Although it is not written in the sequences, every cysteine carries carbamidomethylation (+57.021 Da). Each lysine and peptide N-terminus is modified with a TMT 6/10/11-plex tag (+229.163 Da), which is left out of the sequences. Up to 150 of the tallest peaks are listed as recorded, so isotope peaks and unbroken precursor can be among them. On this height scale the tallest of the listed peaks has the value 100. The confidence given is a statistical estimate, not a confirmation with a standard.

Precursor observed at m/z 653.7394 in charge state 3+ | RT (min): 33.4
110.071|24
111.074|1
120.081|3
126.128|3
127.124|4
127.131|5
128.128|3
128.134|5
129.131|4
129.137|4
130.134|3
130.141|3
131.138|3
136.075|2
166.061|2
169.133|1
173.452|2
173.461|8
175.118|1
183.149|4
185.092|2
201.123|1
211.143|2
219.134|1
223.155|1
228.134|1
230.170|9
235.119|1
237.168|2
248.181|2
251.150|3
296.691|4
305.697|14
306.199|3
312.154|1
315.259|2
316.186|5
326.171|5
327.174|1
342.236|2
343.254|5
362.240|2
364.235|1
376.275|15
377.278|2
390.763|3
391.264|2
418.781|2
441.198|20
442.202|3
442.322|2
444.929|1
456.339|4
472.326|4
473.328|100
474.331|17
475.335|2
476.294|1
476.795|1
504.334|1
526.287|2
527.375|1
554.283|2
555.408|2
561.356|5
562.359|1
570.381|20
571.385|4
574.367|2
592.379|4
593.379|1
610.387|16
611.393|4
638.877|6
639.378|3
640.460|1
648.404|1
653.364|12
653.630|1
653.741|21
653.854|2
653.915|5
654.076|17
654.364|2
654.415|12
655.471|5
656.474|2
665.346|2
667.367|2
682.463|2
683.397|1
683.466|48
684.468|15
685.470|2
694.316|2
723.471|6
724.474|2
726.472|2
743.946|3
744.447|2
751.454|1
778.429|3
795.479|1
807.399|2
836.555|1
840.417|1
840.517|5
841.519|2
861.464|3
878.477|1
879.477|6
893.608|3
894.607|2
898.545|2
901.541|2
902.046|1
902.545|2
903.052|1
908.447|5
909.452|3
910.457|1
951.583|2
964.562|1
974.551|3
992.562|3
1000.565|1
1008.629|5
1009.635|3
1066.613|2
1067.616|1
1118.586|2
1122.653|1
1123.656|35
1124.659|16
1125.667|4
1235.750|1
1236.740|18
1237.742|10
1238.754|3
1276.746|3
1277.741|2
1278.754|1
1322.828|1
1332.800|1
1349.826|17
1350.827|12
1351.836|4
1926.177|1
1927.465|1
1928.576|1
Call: LLNIPIN[Deamidated]DIIHPK
Conf.: 0.99
Close rivals: none in contention
Elemental formula: C86[13C]8H157N19[15N]2O23 | Error: -0.3 ppm | Intensity explained: 80% | Protein: DnaJ homolog subfamily B member 13 (DNAJB13, P59910) | Species: Homo sapiens | Order not shown by the fragments: P5-I6
Matched peaks: y1 +K = 376.275, y2 +P = 473.328, y2^2 = 237.168, y3 +H = 610.387, y3^2 = 305.697, y4 +I = 723.471, y4^2 = 362.240, y5 +I = 836.555, y5^2 = 418.781, y6 +D = 951.583, y6^2 = 476.294, y7 +N[Deamidated] = 1066.613, y9 +PI = 1276.746, y9^2 = 638.877, b1 +L = 343.254, b2 +L = 456.339, b3 +N = 570.381, b4 +I = 683.466, b6 +PI = 893.608, b7 +N[Deamidated] = 1008.629, b8 +D = 1123.656, b9 +I = 1236.740, b10 +I = 1349.826, b11^2 +H = 743.946, y3-18 = 592.379, b10-17 = 1332.800, a1 = 315.259, a4 = 655.471, precursor^3 = 653.741, internal IP-28 = 183.149, internal IP = 211.143, internal IH-28 = 223.155, internal LN = 228.134, internal HP = 235.119, internal IH = 251.150, internal PIN[Deamidated] = 326.171, internal IIH = 364.235, internal PIN[Deamidated]D = 441.198, internal PIN[Deamidated]DI = 554.283, internal PIN[Deamidated]DII = 667.367, imm(H) = 110.071, cleaved tag = 230.170, reporter ion = 126.128, reporter ion = 127.124, reporter ion = 127.131, reporter ion = 128.128, reporter ion = 128.134, reporter ion = 129.131, reporter ion = 129.137, reporter ion = 130.134, reporter ion = 130.141, reporter ion = 131.138, imm(H) isotope = 111.074, y3^2 isotope = 306.199, internal PIN[Deamidated] isotope = 327.174, y1 isotope = 377.278, internal PIN[Deamidated]D isotope = 442.202, y2 isotope = 474.331, y2 2nd isotope = 475.335, y6^2 isotope = 476.795, b3 isotope = 571.385, y3-18 isotope = 593.379, y3 isotope = 611.393, y9^2 isotope = 639.378, precursor^3 isotope = 654.076, precursor^3 2nd isotope = 654.415, a4 isotope = 656.474, b4 isotope = 684.468, b4 2nd isotope = 685.470, y4 isotope = 724.474, b11^2 isotope = 744.447, b6 isotope = 894.607, b7 isotope = 1009.635, y7 isotope = 1067.616, b8 isotope = 1124.659, b8 2nd isotope = 1125.667, b9 isotope = 1237.742, b9 2nd isotope = 1238.754, y9 isotope = 1277.741, y9 2nd isotope = 1278.754, b10 isotope = 1350.827, b10 2nd isotope = 1351.836

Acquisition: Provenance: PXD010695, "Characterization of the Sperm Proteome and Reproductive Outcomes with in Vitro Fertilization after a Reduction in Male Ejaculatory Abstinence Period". Sampled organism(s): Homo sapiens. The peptides result from digestion with trypsin. The instrument was Orbitrap Fusion, and the fragmentation method was HCD.